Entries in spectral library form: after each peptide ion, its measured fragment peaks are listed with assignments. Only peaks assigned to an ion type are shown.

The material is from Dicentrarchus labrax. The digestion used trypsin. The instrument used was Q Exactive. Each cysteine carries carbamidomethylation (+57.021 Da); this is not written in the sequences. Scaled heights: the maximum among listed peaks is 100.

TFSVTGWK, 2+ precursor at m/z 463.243
• 72.08 : 18 imm V
• 74.06 : 16 a1
• 84.08 : 13 imm K-NH3
• 120.08 : 40 imm F
• 129.10 : 14 y1-H2O
• 130.09 : 7 y1-NH3
• 147.11 : 11 y1
• 159.09 : 15 imm W
• 221.13 : 100 a2
• 249.12 : 11 b2
• 333.19 : 8 y2
• 390.21 : 7 y3
• 491.26 : 16 y4
• 590.33 : 5 y5
• 677.36 : 23 y6
How sure: 0.99

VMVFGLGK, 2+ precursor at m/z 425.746
• 72.08 : 100 imm V
• 84.08 : 6 imm K-NH3
• 86.10 : 20 imm L/I
• 101.11 : 2 imm K
• 104.05 : 11 imm M
• 120.08 : 15 imm F
• 129.10 : 12 y1-H2O
• 130.09 : 3 y1-NH3
• 143.12 : 3 internal-GL-CO
• 147.11 : 5 y1
• 171.11 : 2 internal-GL
• 186.12 : 7 y2-H2O
• 187.11 : 2 y2-NH3
• 203.12 : 94 a2
• 204.13 : 32 y2
• 205.10 : 3 internal-FG
• 219.15 : 7 internal-VF-CO
• 231.12 : 34 b2
• 247.14 : 6 internal-VF
• 304.17 : 22 internal-VFG
• 317.22 : 11 y3
• 318.18 : 2 internal-FGL
• 330.18 : 2 b3
• 374.24 : 24 y4
• 375.20 : 2 internal-FGLG
• 417.25 : 2 internal-VFGL
• 435.21 : 2 internal-MVFG
• 521.31 : 31 y5
• 620.38 : 32 y6
• 751.41 : 7 y7
How sure: 0.99

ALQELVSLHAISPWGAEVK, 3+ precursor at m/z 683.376
• 147.11 : 36 y1
• 157.13 : 100 a2
• 159.09 : 8 imm W
• 173.13 : 10 internal-SL-CO
• 185.13 : 38 b2
• 201.12 : 9 internal-SL
• 209.10 : 10 internal-HA
• 230.11 : 8 internal-QE-CO
• 242.15 : 9 internal-LQ
• 243.13 : 10 internal-EL
• 246.18 : 20 y2
• 258.11 : 30 internal-QE
• 284.14 : 8 internal-PW
• 313.19 : 18 b3
• 322.19 : 8 internal-LHA
• 338.18 : 11 internal-SLH
• 371.19 : 15 internal-LQE
• 409.22 : 13 internal-SLHA
• 442.23 : 10 b4
• 503.28 : 22 y5
• 537.30 : 29 b5-H2O
• 541.24 : 11 internal-PWGAE
• 597.82 : 15 y11 2+
• 689.36 : 11 y6
• 786.41 : 46 y7
• 803.95 : 9 y15 2+
• 873.45 : 50 y8
• 923.99 : 15 y17-NH3 2+
• 986.53 : 35 y9
• 1057.56 : 44 y10
• 1194.62 : 24 y11
• 1394.74 : 11 y13
How sure: 0.99

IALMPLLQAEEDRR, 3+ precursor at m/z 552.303
• 157.13 : 44 a2
• 175.12 : 33 y1
• 183.15 : 21 internal-PL-CO
• 185.13 : 67 b2
• 211.14 : 21 internal-PL
• 217.14 : 11 internal-LM-CO
• 245.13 : 6 internal-LM
• 298.21 : 25 b3
• 313.21 : 8 y2-H2O
• 314.19 : 3 y2-NH3
• 324.23 : 7 internal-PLL
• 331.22 : 35 y2
• 342.18 : 6 internal-LMP
• 452.29 : 6 internal-PLLQ
• 508.76 : 11 y8 2+
• 523.32 : 3 internal-PLLQA
• 565.30 : 8 y9 2+
• 604.82 : 4 y10-H2O 2+
• 605.32 : 12 y10-NH3 2+
• 613.83 : 100 y10 2+
• 679.35 : 30 y11 2+
• 687.30 : 3 y5-NH3
• 735.89 : 47 y12 2+
• 758.34 : 6 y6-NH3
• 771.41 : 34 y13 2+
• 775.37 : 4 y6
• 886.40 : 7 y7-NH3
• 903.43 : 3 y7
• 999.49 : 7 y8-NH3
• 1209.62 : 5 y10-NH3
• 1226.65 : 3 y10
How sure: 0.99